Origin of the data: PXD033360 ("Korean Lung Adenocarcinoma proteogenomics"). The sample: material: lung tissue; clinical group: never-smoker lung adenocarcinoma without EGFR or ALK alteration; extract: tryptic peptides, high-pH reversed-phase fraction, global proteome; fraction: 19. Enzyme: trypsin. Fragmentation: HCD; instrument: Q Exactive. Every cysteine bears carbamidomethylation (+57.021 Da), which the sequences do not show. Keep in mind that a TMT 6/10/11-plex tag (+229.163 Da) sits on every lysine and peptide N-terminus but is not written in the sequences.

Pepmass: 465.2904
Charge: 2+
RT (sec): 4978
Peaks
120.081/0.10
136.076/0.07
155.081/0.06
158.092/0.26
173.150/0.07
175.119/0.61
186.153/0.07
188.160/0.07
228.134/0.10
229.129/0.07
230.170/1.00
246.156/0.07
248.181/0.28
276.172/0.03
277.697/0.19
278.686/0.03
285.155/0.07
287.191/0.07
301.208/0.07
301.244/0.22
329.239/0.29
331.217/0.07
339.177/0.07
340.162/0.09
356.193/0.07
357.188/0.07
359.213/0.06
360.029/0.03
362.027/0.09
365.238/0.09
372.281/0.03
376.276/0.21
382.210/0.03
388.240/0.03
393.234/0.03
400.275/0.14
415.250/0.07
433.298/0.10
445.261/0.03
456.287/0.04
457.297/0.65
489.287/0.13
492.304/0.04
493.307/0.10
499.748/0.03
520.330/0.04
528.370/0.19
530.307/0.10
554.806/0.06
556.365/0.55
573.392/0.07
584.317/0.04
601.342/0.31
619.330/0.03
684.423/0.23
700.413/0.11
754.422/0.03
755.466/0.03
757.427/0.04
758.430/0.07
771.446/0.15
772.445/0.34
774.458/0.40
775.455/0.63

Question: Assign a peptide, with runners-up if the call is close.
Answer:
- VAGVQAR	99%

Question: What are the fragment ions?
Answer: 158.09 y1-NH3, 175.12 y1, 228.13 internal AGV, 229.13 y2-NH3, 230.17 cleaved tag, 246.16 y2, 285.16 internal GVQ, 301.24 a1, 329.24 b1, 356.19 internal AGVQ, 357.19 y3-NH3, 372.28 a2, 400.28 b2, 456.29 prec-H2O^2, 457.30 b3, 528.37 a4, 530.31 y5, 556.37 b4, 584.32 y6-NH3, 601.34 y6, 684.42 b5, 755.47 b6

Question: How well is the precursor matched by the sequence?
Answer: The expected m/z is 465.2901, making the error +0.6 ppm.

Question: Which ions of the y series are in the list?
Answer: y1, y2, y5 and y6.

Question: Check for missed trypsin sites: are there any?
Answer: Missed sites: 0.

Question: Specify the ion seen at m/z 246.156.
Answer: The signal at m/z 246.156 is annotated y2: the last 2 residues (AR), charge 1+.